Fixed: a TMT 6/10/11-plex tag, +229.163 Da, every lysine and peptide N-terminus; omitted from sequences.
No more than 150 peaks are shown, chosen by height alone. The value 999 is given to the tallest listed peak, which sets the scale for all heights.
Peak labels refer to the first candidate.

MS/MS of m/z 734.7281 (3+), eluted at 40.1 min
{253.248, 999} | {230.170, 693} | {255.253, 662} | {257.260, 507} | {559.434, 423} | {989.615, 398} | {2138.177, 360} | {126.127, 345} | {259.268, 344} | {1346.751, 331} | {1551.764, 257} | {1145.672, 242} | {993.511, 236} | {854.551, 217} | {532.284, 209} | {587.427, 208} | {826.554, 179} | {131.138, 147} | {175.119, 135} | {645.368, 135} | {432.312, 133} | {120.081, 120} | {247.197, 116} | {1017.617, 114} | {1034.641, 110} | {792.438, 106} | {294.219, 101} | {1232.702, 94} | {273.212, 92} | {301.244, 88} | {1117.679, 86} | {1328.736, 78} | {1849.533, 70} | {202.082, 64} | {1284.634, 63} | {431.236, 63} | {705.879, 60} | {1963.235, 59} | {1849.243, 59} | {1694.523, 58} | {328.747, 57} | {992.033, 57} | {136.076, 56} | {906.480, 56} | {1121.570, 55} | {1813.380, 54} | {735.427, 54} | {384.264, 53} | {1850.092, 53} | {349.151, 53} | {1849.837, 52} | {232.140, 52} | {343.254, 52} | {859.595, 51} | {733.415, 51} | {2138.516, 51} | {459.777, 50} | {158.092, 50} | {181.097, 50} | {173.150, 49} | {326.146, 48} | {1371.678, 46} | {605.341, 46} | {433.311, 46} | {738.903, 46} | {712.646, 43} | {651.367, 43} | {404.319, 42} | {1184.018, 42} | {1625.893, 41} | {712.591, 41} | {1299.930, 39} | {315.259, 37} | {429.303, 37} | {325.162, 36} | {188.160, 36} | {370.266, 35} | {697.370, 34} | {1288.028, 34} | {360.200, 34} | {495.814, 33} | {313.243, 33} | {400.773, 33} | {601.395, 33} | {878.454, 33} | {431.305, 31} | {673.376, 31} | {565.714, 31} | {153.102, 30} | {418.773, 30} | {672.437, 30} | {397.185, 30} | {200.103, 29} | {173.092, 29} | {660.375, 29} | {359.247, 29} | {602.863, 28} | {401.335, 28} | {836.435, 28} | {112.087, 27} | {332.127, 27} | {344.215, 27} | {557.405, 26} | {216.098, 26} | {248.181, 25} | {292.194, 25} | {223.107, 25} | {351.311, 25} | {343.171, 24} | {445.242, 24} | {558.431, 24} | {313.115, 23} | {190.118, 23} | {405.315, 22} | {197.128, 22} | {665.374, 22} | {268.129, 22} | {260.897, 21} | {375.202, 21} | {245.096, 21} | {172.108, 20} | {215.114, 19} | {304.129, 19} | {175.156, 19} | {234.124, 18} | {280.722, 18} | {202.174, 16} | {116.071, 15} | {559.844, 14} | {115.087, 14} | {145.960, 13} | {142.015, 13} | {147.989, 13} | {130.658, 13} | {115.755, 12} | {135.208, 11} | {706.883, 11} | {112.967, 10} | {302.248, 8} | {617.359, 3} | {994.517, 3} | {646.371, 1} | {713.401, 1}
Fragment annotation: y1+ +R = 175.119, y2+ +G = 232.140, y3+ +Q = 360.200, y4+ +A = 431.236, y5+ +T = 532.284, y6+ +I = 645.368, y7+ +F = 792.438, y8+ +N = 906.480, y9+ +S = 993.511, y10+ +Q = 1121.570, y11+ +Y = 1284.634, b1+ +K = 587.427, b1++ = 294.219, b4++ +PM(ox)S = 459.777, b6++ +YQ = 605.341, b8++ +SN = 705.879, y1-NH3+ = 158.092, y2-NH3+ = 215.114, y3-NH3+ = 343.171, y14-CH4SO+ = 1551.764, b4-CH4SO+ = 854.551, b5-CH4SO+ = 1017.617, b6-CH4SO+ = 1145.672, b7-CH4SO+ = 1232.702, b8-CH4SO+ = 1346.751, a1+ = 559.434, p-CH4SO+++ = 713.401, int PM(ox)S = 332.127, int SNF = 349.151, int NFI = 375.202, Imm-R-NH3 = 112.087, Imm-F = 120.081, Imm-Y = 136.076, whole tag = 230.170, reporter ion = 126.127, reporter ion = 131.138, y6+ isotope = 646.371, y9+ isotope = 994.517
Likeliest peptide: KPM(ox)SYQSNFITAQGR (0.99)
Modified residues: oxidation on M3; Elemental formula: C91[13C]8H158N24[15N]2O28S; Explained intensity: 41%; Precursor neutral mass: 2201.162 Da; Order taken from the database: P2-S4

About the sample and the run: Taxonomy: Lathyrus oleraceus subsp. oleraceus. Protease: trypsin. The instrument used was Q Exactive.